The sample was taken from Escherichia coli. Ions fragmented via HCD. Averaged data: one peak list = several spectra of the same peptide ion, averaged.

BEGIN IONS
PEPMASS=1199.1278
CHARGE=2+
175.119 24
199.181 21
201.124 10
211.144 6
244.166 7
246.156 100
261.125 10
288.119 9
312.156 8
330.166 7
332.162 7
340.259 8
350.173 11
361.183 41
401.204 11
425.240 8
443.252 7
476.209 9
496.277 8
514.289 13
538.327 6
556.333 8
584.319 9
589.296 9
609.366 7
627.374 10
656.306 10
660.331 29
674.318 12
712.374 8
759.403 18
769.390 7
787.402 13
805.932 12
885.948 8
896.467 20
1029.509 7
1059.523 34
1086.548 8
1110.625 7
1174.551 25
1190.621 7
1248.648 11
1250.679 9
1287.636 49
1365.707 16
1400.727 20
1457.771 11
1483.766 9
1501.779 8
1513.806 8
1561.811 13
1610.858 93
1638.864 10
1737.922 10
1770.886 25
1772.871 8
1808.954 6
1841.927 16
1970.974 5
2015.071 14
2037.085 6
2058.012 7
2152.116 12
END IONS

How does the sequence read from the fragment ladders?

The neutral mass is 2396.241 Da for the 2+ precursor at m/z 1199.1278.

For the y series, read from the C-terminus and start from water plus a proton (19.018):
y1 175.119: +156.101 = R
y2 246.156: +71.037 = A
y3 361.183: +115.027 = a mass that would fit D
y4 476.209: +115.026 = D
y5 589.296: +113.087 = L/I
y6 660.331: +71.035 = A
y7 759.403: +99.072 = V
y8 896.467: +137.064 = H
y9 1059.523: +163.056 = Y
y10 1174.551: +115.028 = D
y11 1287.636: +113.085 = L/I
y12 1400.727: +113.091 = L/I
y13 1513.806: +113.079 = L/I
y14 1610.858: +97.052 = P
y 1770.886: +160.028 = possibly C + G
y 1841.927: +71.041 = A
y 1970.974: +129.047 = E
y 2058.012: +87.038 = S
From: last y ion; to: whole peptide (MH+); difference: 339.24 = an unassigned stretch

b series, reading in from the N-terminus, initial value a proton (1.007):
b 340.259: +339.252 = an unassigned stretch
b 556.333: +216.074 = possibly C + L/I, or D + T, or E + S
b 627.374: +71.041 = A
b 787.402: +160.028 = possibly C + G
b 1110.625: +323.223 = an unassigned stretch
b 1638.864: +528.239 = an unassigned stretch
b 1737.922: +99.058 = V
b 1808.954: +71.032 = A
b 2037.085: +228.131 = possibly D + L/I, or E + V
b 2152.116: +115.031 = a mass that would fit D
Last b -> MH+ - H2O (whole peptide): 227.12 = possibly A + R, or L/I + N, or Q + V

Result: (339.252 Da)SEA(160.028 Da)PLLLDYHVALD(115.031 Da)AR, incomplete where a mass is shown. Mass does not tell L from I, so L stands for either.

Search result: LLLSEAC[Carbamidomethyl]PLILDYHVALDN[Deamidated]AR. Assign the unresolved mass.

Gap 339.252 -> LLL (339.252)
Gap 160.028 -> C[Carbamidomethyl] (160.031)
Gap 115.031 -> N[Deamidated] (115.027)
Total: 2396.241 Da calculated, 2396.241 Da from the precursor.

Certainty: confident, 99%
Annotated peaks:
175.119,y1+
246.156,y2+
361.183,y3+
476.209,y4+
589.296,y5+
660.331,y6+
759.403,y7+
896.467,y8+
1059.523,y9+
1174.551,y10+
1287.636,y11+
1400.727,y12+
1513.806,y13+
1610.858,y14+
805.932,y14++
1770.886,y15+
885.948,y15++
1841.927,y16+
1970.974,y17+
2058.012,y18+
1029.509,y18++
340.259,b3+
556.333,b5+
627.374,b6+
787.402,b7+
1110.625,b10+
1501.779,b13+
1638.864,b14+
1737.922,b15+
1808.954,b16+
2037.085,b18+
2152.116,b19+
538.327,b5-H2O+
609.366,b6-H2O+
769.390,b7-H2O+
199.181,a2+
1190.621,precursor-NH3++
201.124,int(LS)
211.144,int(PL)
288.119,int(SEA)
312.156,int(LSE-H2O)
330.166,int(LSE)
401.204,int(LSEA)
443.252,int(LLSE)